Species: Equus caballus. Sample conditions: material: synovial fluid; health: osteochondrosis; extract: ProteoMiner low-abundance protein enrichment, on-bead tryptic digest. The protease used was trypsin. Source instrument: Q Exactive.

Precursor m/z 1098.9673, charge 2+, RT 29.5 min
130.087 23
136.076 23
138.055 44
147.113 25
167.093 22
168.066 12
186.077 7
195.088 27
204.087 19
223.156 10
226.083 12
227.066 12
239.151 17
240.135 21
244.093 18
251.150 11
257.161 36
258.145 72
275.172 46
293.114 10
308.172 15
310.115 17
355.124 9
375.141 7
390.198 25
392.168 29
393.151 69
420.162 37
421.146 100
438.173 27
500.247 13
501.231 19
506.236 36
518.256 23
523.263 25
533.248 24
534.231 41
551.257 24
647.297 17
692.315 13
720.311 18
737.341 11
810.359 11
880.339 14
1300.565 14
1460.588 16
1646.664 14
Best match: QDGHLWC(cam)STTSNYEQDQK
Match confidence: secure
PTMs: carbamidomethylation on C7; Elemental formula: C91H133N27O35S; Precursor error: +1.0 ppm; Matched intensity: 75%; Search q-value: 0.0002; Protein match: Fibronectin (FN1, Q28377); Position in protein: 380-397; Organism: Equus caballus; Measured neutral mass: 2195.920 Da; Order taken from the database: Q1-D2, G3-H4, S8-N12
Fragment assignments:
130.087 23 y1-NH3
136.076 23 Imm-Y
138.055 44 ?
147.113 25 y1
167.093 22 internal GH-CO
168.066 12 ?
186.077 7 ?
195.088 27 internal GH
204.087 19 ?
223.156 10 internal HL-CO
226.083 12 b2-H2O
227.066 12 b2-NH3
239.151 17 ?
240.135 21 ?
244.093 18 b2
251.150 11 internal HL
257.161 36 y2-H2O
258.145 72 y2-NH3
275.172 46 y2
293.114 10 internal YE
308.172 15 internal GHL
310.115 17 internal DGH
355.124 9 ?
375.141 7 ?
390.198 25 y3
392.168 29 ?
393.151 69 ?
420.162 37 b4-H2O
421.146 100 b4-NH3
438.173 27 b4
500.247 13 y4-H2O
501.231 19 y4-NH3
506.236 36 ?
518.256 23 y4
523.263 25 a5
533.248 24 b5-H2O
534.231 41 b5-NH3
551.257 24 b5
647.297 17 y5
692.315 13 ?
720.311 18 b6-NH3
737.341 11 b6
810.359 11 y6
880.339 14 b7-NH3
1300.565 14 y11
1460.588 16 y12
1646.664 14 y13